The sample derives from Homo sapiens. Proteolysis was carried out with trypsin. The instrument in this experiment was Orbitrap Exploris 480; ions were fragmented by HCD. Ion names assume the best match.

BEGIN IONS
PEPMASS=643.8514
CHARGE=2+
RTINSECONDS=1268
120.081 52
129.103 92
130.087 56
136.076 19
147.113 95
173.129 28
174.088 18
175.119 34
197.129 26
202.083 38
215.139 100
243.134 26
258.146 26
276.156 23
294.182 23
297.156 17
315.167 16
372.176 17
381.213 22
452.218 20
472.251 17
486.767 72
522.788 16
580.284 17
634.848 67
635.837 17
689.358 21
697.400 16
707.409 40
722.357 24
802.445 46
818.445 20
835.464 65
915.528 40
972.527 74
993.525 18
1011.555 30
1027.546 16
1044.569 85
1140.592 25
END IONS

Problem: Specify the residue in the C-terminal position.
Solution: Lysine, written K.

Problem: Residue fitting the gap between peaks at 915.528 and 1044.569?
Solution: The interval measures 129.041 and matches glutamate (E), residue mass 129.043.

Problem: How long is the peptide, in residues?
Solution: 10 residues long.

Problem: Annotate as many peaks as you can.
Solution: 147.11 is y1 +K, 276.16 is y2 +E, 689.36 is y5 +RQE, 802.45 is y6 +L, 915.53 is y7 +I, 1044.57 is y8 +E, 522.79 is y8 2+, 243.13 is b2 +EI, 372.18 is b3 +E, 1011.56 is b8, 1140.59 is b9 +E, 129.10 is y1-H2O, 130.09 is y1-NH3, 258.15 is y2-H2O, 1027.55 is y8-NH3, 215.14 is a2, 634.85 is prec-H2O 2+

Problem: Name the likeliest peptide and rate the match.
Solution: EIEILRQEEK
Conf.: almost certain, 99%

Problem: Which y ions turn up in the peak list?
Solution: y1, y2, y5, y6, y7 and y8.

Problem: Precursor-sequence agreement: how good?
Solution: Theoretical m/z 643.8512; mass error +0.4 ppm.

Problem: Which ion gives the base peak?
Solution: The ion at m/z 215.139 is a2, corresponding to the first 2 residues (EI), charge 1+, minus CO.

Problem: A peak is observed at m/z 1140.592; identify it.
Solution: The signal at m/z 1140.592 is annotated b9: the first 9 residues (EIEILRQEE), charge 1+.